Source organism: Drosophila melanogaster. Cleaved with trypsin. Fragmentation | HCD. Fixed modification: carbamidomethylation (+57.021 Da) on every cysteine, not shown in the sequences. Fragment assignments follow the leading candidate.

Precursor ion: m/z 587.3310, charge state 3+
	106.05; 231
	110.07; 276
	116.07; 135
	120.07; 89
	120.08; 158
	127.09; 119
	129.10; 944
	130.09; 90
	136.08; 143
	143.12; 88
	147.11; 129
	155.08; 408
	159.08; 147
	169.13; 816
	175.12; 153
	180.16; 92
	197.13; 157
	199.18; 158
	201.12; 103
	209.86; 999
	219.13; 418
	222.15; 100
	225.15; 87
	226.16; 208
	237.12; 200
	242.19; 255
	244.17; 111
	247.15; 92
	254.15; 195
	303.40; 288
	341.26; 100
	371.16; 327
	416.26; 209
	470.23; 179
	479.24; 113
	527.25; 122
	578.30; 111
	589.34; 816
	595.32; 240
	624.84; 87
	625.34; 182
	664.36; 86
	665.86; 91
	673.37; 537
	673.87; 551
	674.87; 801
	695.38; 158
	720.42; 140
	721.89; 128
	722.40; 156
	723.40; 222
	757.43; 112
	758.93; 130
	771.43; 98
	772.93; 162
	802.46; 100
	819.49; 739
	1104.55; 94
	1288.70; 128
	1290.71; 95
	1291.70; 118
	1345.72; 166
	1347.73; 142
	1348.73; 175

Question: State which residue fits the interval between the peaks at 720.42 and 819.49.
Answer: The gap comes to 99.07. The residue that fits is valine (V), residue mass 99.07.

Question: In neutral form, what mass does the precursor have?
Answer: 1758.971 Da, where the mass equals 3 times (m/z − 1.00728).

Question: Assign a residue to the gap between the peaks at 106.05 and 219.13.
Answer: The spacing of 113.08 matches leucine or isoleucine (L/I), whose residue mass is 113.08.

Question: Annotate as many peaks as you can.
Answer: 106.05 = y_1 | 219.13 = y_2 | 242.19 = b_2 | 341.26 = b_3 | 720.42 = b_7 | 819.49 = b_8 | 595.32 = b_12++ | 1288.70 = b_13 | 1345.72 = b_14 | 673.37 = b_14++ | 721.89 = b_15++ | 771.43 = b_16++ | 201.12 = y_2-H2O | 802.46 = b_8-NH3 | 664.36 = b_14-H2O++ | 254.15 = int VPG | 371.16 = int PGTD | 470.23 = int PGTDV | 527.25 = int PGTDVG | 110.07 = H immonium | 673.87 = b_14++ isotope | 722.40 = b_15++ isotope

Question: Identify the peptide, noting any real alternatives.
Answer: LKVNAGHVPGTDVGPVIS [confident]

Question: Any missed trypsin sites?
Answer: 1, C-terminal to K2.

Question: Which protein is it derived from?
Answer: Probable methylmalonate-semialdehyde/malonate-semialdehyde dehydrogenase [acylating], mitochondrial (CG17896, Q7KW39), residues 329 to 346; it is shared, with other genes numbering 2.

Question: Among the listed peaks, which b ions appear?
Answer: b2, b3, b7, b8, b12, b13, b14, b15 and b16.

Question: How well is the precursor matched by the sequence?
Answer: Calculation gives m/z 587.3282, hence an error of +4.7 ppm.